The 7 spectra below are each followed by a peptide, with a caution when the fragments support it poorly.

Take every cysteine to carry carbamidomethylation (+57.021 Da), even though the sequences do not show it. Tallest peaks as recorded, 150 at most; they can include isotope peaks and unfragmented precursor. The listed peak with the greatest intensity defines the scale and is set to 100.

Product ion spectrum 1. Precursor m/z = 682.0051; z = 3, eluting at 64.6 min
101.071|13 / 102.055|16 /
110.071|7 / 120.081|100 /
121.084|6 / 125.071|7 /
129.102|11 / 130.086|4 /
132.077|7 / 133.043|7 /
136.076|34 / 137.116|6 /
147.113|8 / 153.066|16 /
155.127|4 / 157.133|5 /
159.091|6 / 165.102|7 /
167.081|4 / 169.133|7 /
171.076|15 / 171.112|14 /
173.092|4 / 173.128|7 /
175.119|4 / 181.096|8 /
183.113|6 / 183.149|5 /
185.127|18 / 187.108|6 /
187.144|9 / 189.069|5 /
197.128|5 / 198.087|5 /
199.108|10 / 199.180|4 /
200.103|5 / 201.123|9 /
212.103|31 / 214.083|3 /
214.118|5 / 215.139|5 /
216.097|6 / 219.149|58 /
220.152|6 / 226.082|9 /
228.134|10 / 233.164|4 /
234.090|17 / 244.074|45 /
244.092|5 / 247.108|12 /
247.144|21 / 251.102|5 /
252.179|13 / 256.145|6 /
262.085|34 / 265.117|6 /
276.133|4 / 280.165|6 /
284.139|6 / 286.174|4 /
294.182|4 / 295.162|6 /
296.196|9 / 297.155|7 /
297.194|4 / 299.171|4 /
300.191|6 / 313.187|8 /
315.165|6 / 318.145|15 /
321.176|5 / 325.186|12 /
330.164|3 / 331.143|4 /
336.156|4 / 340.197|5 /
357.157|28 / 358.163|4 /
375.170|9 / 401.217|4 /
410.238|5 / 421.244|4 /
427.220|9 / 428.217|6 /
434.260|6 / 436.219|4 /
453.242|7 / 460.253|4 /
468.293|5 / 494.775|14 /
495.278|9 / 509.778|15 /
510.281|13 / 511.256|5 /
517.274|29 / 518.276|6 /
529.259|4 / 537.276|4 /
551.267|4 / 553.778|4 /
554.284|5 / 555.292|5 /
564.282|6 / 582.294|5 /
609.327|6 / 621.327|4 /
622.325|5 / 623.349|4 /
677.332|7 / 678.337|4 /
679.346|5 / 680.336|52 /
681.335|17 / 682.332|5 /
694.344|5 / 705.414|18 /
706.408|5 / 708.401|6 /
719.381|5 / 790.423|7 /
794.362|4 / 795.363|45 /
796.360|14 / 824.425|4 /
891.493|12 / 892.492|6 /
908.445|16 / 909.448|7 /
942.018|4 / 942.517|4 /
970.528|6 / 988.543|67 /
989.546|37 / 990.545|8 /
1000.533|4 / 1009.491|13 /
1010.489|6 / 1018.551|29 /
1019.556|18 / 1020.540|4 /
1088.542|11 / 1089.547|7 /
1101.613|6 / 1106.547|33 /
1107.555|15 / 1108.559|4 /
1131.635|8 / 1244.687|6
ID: FVYTALNEPTIDYGFQR[+10.0083] (0.99)
PTMs: a heavy SILAC label on R17
Share of listed intensity explained: 39%
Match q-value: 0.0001
Observed mass: 2042.993 Da
Explained peaks:
101.071,imm Q
102.055,imm E
120.081,imm F
121.084,imm F M+1
136.076,imm Y
185.127,y1
219.149,a2
220.152,a2 M+1
247.144,b2
286.174,internal TAL
299.171,internal ALN
313.187,y2
318.145,internal YTA-H2O
330.164,internal TID
336.156,internal YTA
427.220,internal PTID
460.253,y3
511.256,b4
517.274,y4
518.276,y4 M+1
553.778,y9²⁺
554.284,y9²⁺ M+1
564.282,b5-H2O
582.294,b5
680.336,y5
681.335,y5 M+1
682.332,y5 M+2
795.363,y6
796.360,y6 M+1
908.445,y7
909.448,y7 M+1
1009.491,y8
1010.489,y8 M+1
1088.542,y9-H2O
1089.547,y9-H2O M+1
1106.547,y9
1107.555,y9 M+1
1108.559,y9 M+2

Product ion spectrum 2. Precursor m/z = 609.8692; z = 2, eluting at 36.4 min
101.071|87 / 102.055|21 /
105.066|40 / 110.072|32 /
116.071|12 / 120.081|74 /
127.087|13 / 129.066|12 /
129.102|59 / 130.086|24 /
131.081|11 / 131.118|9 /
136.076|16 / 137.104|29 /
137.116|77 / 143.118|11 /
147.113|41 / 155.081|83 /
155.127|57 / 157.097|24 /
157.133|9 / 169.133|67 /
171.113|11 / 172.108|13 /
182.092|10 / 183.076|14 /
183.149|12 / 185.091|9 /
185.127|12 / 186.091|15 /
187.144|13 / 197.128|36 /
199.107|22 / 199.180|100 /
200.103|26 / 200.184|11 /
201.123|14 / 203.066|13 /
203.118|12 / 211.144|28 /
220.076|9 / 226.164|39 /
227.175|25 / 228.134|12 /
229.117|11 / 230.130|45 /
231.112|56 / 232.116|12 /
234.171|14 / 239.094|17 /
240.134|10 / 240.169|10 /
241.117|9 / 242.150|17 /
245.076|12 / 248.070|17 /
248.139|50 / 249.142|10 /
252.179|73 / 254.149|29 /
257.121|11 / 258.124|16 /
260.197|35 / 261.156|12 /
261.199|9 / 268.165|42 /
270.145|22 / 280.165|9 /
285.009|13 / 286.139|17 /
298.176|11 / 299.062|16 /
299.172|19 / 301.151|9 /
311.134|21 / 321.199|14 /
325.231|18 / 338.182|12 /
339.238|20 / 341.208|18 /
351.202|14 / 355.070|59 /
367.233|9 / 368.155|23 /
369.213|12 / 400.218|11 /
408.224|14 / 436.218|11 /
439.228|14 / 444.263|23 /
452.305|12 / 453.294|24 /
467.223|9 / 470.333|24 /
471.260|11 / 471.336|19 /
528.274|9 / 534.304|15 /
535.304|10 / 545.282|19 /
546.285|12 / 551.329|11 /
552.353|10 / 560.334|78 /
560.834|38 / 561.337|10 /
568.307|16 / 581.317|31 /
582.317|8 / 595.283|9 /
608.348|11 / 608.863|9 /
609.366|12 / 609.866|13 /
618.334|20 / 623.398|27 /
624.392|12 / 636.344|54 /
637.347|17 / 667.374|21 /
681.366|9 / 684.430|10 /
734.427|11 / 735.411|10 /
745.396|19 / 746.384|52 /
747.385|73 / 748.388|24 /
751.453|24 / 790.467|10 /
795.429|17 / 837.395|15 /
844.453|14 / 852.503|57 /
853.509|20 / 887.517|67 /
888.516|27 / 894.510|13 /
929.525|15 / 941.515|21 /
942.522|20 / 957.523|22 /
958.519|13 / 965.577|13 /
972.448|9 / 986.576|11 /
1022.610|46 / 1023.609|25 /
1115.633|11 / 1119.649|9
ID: VPGLTQAVQVAK[+8.0142] (0.99)
PTMs: a heavy SILAC label on K12
Share of listed intensity explained: 26%
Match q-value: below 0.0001
Taxon: Homo sapiens
Observed mass: 1217.724 Da
Explained peaks:
101.071,imm Q
137.116,y1-H2O
155.127,y1
169.133,a2
197.128,b2
226.164,y2
254.149,b3
325.231,y3
339.238,a4
367.233,b4
453.294,y4
551.329,y11-H2O²⁺
552.353,y5
560.334,y11²⁺
560.834,y11²⁺ M+1
561.337,y11²⁺ M+2
609.866,precursor²⁺
623.398,y6
667.374,b7
734.427,y7-NH3
751.453,y7
852.503,y8
853.509,y8 M+1
894.510,b9
965.577,y9
1022.610,y10
1023.609,y10 M+1
1119.649,y11

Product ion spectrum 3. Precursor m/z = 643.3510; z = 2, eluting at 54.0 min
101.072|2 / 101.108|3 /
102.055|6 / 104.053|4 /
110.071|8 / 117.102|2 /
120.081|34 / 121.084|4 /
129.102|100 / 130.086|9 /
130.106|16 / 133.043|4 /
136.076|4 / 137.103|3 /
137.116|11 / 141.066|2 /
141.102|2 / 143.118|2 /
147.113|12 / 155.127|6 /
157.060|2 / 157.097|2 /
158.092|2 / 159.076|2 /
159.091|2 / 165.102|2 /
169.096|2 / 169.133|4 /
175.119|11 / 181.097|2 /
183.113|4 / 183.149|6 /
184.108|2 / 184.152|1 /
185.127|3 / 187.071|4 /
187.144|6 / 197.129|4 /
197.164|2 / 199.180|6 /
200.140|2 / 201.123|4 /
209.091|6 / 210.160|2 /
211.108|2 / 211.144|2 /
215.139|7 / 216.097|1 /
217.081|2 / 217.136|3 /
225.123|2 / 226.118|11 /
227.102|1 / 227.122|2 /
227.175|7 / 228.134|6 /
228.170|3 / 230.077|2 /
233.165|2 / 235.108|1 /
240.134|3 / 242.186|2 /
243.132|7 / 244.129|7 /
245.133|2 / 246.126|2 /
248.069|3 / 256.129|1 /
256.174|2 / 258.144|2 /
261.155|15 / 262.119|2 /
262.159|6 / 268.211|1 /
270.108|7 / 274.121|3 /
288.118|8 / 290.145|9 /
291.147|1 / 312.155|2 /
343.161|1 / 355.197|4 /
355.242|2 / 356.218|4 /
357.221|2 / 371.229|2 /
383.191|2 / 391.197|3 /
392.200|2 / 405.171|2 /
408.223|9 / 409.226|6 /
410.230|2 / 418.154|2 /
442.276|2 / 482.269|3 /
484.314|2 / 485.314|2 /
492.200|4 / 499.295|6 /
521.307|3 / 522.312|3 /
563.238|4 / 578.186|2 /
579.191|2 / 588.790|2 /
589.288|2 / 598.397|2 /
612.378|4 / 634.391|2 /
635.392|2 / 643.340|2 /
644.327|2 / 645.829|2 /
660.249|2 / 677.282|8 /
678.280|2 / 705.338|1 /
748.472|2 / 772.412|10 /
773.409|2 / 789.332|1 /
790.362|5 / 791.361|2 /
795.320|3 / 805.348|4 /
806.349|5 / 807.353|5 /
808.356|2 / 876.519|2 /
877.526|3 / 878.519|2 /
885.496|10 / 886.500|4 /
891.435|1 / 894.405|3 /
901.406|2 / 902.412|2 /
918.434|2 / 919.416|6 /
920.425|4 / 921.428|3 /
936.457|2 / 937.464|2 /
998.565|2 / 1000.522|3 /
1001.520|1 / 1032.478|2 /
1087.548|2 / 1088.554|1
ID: ADTILCLGSSLK[+8.0142] (0.90)
PTMs: a heavy SILAC label on K12
Share of listed intensity explained: 13%
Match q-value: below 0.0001
Taxon: Homo sapiens
Observed mass: 1284.687 Da
Explained peaks:
133.043,imm C(cam)
137.116,y1-H2O
155.127,y1
159.076,a2
187.071,b2
268.211,y2
270.108,b3-H2O
288.118,b3
355.242,y3
383.191,b4-H2O
442.276,y4
482.269,y5-NH3
499.295,y5
612.378,y6
772.412,y7
773.409,y7 M+1
885.496,y8
886.500,y8 M+1

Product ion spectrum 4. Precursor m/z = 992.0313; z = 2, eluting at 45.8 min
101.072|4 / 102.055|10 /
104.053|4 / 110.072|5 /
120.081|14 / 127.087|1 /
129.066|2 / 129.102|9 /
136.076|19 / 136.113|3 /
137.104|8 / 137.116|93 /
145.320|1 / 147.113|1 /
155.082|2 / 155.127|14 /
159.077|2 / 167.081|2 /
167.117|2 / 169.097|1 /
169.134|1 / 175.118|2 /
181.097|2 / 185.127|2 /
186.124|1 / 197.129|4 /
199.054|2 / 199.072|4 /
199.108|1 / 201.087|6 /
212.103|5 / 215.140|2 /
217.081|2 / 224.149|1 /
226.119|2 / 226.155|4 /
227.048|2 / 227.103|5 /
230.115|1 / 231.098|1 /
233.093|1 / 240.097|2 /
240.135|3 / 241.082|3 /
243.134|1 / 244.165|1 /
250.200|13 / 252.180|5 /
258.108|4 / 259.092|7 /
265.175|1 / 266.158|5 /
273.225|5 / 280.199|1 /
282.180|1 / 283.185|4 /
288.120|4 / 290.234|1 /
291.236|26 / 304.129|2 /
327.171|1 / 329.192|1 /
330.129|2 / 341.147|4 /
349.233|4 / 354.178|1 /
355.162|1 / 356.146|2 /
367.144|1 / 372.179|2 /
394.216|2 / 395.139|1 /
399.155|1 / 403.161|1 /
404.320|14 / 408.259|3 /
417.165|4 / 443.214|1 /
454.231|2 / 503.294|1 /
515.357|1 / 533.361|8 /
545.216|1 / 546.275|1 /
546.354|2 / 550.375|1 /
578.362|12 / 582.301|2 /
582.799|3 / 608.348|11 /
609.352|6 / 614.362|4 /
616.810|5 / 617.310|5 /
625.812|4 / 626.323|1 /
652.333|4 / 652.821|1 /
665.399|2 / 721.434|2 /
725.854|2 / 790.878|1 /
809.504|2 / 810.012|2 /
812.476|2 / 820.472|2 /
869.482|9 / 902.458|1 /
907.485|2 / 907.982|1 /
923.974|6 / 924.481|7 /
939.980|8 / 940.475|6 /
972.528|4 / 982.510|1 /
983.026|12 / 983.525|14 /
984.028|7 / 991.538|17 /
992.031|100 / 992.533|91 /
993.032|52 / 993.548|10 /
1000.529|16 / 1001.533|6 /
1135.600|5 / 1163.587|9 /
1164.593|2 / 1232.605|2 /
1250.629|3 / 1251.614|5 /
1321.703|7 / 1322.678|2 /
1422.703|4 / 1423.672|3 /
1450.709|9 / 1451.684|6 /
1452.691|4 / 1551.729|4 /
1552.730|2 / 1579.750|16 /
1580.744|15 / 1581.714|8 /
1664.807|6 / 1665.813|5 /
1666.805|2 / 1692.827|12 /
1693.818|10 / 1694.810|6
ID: R[+10.0083]LQGISFGMYSAEELK[+8.0142]K[+8.0142] (0.99)
PTMs: a heavy SILAC label on R1, a heavy SILAC label on K16 and a heavy SILAC label on K17
Share of listed intensity explained: 67%
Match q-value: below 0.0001
Taxon: Homo sapiens
Observed mass: 1982.048 Da
Explained peaks:
101.072,imm Q
102.055,imm E
104.053,imm M
120.081,imm F
136.076,imm Y
137.116,y1-H2O
155.127,y1
273.225,y2-H2O
280.199,b2
288.120,internal SAE
291.236,y2
330.129,internal AEE
372.179,internal EEL
404.320,y3
408.259,b3
443.214,internal AEEL
515.357,y4-H2O
533.361,y4
578.362,b5
582.301,b10²⁺
616.810,b11-H2O²⁺
617.310,b11-H2O²⁺ M+1
625.812,b11²⁺
652.333,b12-H2O²⁺
652.821,b12-NH3²⁺
665.399,b6
725.854,b13²⁺
812.476,b7
820.472,y7
869.482,b8
972.528,a9
982.510,b9-H2O
983.026,precursor-H2O²⁺
983.525,precursor-H2O²⁺ M+1
984.028,precursor-H2O²⁺ M+2
992.031,precursor²⁺
992.533,precursor²⁺ M+1
993.032,precursor²⁺ M+2
1000.529,b9
1001.533,b9 M+1
1135.600,a10
1163.587,b10
1164.593,b10 M+1
1232.605,b11-H2O
1250.629,b11
1422.703,a13
1450.709,b13
1579.750,b14
1580.744,b14 M+1
1692.827,b15
1693.818,b15 M+1
1694.810,b15 M+2

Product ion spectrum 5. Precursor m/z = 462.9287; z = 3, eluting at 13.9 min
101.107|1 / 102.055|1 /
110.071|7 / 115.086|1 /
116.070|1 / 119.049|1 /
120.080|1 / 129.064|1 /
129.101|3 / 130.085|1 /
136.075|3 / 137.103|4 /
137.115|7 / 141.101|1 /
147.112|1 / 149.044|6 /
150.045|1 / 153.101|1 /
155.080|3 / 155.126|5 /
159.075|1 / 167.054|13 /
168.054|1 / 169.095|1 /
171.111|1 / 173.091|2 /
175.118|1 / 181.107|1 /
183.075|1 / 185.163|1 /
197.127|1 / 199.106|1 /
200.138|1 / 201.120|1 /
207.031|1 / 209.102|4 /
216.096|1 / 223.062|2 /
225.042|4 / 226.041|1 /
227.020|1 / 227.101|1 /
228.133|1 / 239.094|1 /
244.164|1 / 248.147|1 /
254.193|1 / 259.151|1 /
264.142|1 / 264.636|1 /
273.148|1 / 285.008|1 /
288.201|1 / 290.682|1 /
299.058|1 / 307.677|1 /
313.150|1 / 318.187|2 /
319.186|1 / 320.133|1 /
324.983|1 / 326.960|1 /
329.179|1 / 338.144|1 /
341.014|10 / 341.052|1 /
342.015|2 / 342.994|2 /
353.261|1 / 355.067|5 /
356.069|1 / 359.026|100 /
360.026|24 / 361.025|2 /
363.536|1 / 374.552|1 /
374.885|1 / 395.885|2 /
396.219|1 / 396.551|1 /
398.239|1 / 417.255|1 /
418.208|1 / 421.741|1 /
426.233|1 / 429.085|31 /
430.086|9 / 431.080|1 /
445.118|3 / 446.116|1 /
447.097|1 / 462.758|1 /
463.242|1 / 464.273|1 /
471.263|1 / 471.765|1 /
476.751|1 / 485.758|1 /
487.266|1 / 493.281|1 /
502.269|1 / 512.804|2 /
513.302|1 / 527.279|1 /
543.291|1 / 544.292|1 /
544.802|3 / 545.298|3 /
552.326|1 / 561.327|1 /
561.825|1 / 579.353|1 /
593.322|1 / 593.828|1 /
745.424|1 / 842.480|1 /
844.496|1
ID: HAEK[+8.0142]APTNIVYK[+8.0142] (0.45)
Observed mass: 1385.764 Da
Explained peaks:
102.055,imm E
110.071,imm H
136.075,imm Y
137.115,y1-H2O
155.126,y1
181.107,a2
209.102,b2
264.142,b5-H2O²⁺
264.636,b5-NH3²⁺
273.148,b5²⁺
318.187,y2
320.133,b3-H2O
338.144,b3
417.255,y3
421.741,y7²⁺
476.751,b9-H2O²⁺
485.758,b9²⁺
527.279,b5-H2O
545.298,b5
745.424,y6
842.480,y7

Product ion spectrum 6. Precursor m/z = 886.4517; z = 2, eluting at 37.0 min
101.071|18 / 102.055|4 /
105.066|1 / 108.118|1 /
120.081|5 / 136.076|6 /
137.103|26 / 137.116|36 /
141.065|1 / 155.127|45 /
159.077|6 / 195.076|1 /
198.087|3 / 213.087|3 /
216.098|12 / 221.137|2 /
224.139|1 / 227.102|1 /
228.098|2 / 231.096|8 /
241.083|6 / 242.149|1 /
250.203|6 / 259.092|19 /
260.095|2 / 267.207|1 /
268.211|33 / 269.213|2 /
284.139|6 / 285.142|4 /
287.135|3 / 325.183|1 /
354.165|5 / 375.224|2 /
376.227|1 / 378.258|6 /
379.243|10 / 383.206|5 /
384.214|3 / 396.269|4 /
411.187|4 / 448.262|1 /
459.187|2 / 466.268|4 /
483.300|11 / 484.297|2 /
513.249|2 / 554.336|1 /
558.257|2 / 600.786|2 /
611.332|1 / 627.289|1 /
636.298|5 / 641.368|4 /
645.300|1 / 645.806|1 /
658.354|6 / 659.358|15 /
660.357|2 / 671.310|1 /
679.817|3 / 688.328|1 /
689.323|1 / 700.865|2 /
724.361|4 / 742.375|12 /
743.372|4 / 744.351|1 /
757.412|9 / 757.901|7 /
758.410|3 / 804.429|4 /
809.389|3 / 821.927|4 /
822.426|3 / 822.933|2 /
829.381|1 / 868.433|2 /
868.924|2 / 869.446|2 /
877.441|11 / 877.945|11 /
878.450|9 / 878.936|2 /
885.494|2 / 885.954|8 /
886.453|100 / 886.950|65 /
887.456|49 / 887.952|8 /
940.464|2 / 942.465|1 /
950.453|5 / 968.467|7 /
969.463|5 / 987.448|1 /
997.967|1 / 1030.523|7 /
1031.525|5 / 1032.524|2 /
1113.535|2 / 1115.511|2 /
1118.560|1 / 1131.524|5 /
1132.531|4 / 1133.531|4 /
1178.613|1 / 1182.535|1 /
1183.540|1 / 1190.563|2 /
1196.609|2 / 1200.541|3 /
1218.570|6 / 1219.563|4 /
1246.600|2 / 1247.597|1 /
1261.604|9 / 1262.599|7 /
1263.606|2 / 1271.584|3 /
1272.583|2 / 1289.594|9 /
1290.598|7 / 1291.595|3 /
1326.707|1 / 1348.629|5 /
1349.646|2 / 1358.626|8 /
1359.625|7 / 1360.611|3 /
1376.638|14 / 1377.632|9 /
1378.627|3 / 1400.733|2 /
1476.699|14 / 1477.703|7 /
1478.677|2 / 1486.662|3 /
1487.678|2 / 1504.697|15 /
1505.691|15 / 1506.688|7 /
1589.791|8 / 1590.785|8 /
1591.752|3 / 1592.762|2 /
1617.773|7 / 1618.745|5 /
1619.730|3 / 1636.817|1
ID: EELGFR[+10.0083]PEYSASQLK[+8.0142] (0.99)
PTMs: a heavy SILAC label on R6 and a heavy SILAC label on K15
Share of listed intensity explained: 81%
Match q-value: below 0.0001
Taxon: Homo sapiens
Observed mass: 1770.889 Da
Explained peaks:
101.071,imm Q
102.055,a1
120.081,imm F
136.076,imm Y
137.116,y1-H2O
141.065,internal SA-H2O
155.127,y1
159.077,internal SA
198.087,internal SQ-H2O
216.098,internal SQ
227.102,internal PE
231.096,a2
241.083,b2-H2O
242.149,internal QL
259.092,b2
260.095,b2 M+1
268.211,y2
269.213,y2 M+1
287.135,internal ASQ
354.165,b3-H2O
378.258,y3-H2O
379.243,y3-NH3
396.269,y3
411.187,b4-H2O
466.268,y4-NH3
483.300,y4
554.336,y5
558.257,b5-H2O
600.786,b10-H2O²⁺
636.298,b11-H2O²⁺
641.368,y6
645.300,b11²⁺
645.806,b11²⁺ M+1
679.817,b12-H2O²⁺
700.865,y12²⁺
724.361,b6-H2O
742.375,b6
743.372,b6 M+1
757.412,y13²⁺
804.429,y7
809.389,b14²⁺
821.927,y14²⁺
822.426,y14²⁺ M+1
822.933,y14²⁺ M+2
877.441,precursor-H2O²⁺
877.945,precursor-H2O²⁺ M+1
878.450,precursor-H2O²⁺ M+2
886.453,precursor²⁺
886.950,precursor²⁺ M+1
887.456,precursor²⁺ M+2
887.952,precursor²⁺ M+3
950.453,b8-H2O
968.467,b8
969.463,b8 M+1
1030.523,y9
1031.525,y9 M+1
1032.524,y9 M+2
1113.535,b9-H2O
1131.524,b9
1132.531,b9 M+1
1133.531,b9 M+2
1178.613,y10-H2O
1190.563,a10
1200.541,b10-H2O
1218.570,b10
1219.563,b10 M+1
1261.604,a11
1262.599,a11 M+1
1263.606,a11 M+2
1271.584,b11-H2O
1272.583,b11-H2O M+1
1289.594,b11
1290.598,b11 M+1
1291.595,b11 M+2
1348.629,a12
1358.626,b12-H2O
1359.625,b12-H2O M+1
1376.638,b12
1377.632,b12 M+1
1378.627,b12 M+2
1400.733,y12
1476.699,a13
1477.703,a13 M+1
1486.662,b13-H2O
1487.678,b13-H2O M+1
1504.697,b13
1505.691,b13 M+1
1506.688,b13 M+2
1617.773,b14

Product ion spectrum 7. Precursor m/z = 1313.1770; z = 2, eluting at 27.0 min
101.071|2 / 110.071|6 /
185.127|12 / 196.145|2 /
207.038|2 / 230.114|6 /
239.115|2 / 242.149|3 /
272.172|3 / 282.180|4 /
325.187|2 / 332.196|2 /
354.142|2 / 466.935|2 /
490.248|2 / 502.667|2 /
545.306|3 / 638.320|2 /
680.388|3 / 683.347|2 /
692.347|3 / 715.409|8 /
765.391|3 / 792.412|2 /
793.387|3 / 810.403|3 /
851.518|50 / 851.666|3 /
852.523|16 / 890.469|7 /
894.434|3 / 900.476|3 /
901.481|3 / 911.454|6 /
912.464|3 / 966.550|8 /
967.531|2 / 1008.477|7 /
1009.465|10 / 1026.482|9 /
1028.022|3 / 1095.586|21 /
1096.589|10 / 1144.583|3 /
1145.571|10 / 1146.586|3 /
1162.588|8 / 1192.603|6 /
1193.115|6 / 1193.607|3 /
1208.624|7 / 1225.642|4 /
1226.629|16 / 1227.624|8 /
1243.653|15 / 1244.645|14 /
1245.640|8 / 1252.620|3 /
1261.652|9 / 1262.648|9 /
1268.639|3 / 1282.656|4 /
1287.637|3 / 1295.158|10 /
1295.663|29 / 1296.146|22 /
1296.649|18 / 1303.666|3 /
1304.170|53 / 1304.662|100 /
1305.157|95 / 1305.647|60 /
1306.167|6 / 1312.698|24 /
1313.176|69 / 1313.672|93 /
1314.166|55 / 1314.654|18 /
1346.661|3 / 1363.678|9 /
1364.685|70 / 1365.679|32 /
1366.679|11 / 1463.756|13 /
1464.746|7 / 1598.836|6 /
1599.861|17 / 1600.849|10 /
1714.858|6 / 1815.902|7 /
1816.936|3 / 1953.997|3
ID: QLTQTTHTDK[+8.0142]VPGDEDK[+8.0142]GINVFR[+10.0083] (0.99)
PTMs: a heavy SILAC label on K10, a heavy SILAC label on K17 and a heavy SILAC label on R23
Share of listed intensity explained: 70%
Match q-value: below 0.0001
Taxon: Homo sapiens
Observed mass: 2624.339 Da
Explained peaks:
101.071,a1
110.071,imm H
185.127,y1
230.114,internal TQ
239.115,internal TH
242.149,b2
325.187,b3-H2O
332.196,y2
354.142,internal HTD
490.248,internal HTDK[+8.0142]
545.306,y4
715.409,y6
793.387,b7-NH3
810.403,b7
851.518,y7
852.523,y7 M+1
894.434,b8-NH3
911.454,b8
912.464,b8 M+1
966.550,y8
1008.477,b9-H2O
1026.482,b9
1095.586,y9
1096.589,y9 M+1
1144.583,b10-H2O
1145.571,b10-NH3
1162.588,b10
1192.603,y21²⁺
1193.115,y21²⁺ M+1
1193.607,y21²⁺ M+2
1243.653,b11-H2O
1261.652,b11
1262.648,b11 M+1
1304.170,precursor-H2O²⁺
1304.662,precursor-NH3²⁺
1305.157,precursor-NH3²⁺ M+1
1313.176,precursor²⁺
1313.672,precursor²⁺ M+1
1314.166,precursor²⁺ M+2
1364.685,y12
1365.679,y12 M+1
1366.679,y12 M+2
1463.756,y13
1599.861,y14

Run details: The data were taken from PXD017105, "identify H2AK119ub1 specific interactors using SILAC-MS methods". The sample comes from Homo sapiens. The sample: strain: HEK293T; material: nuclear extract pull-down; extract: mononucleosome pull-down, in-gel digest; bait: H2AK119ub1 mononucleosome and unmodified H2A mononucleosome mixed. The peptides result from digestion with trypsin. The mass spectrometer used was Q Exactive, with HCD as the fragmentation method.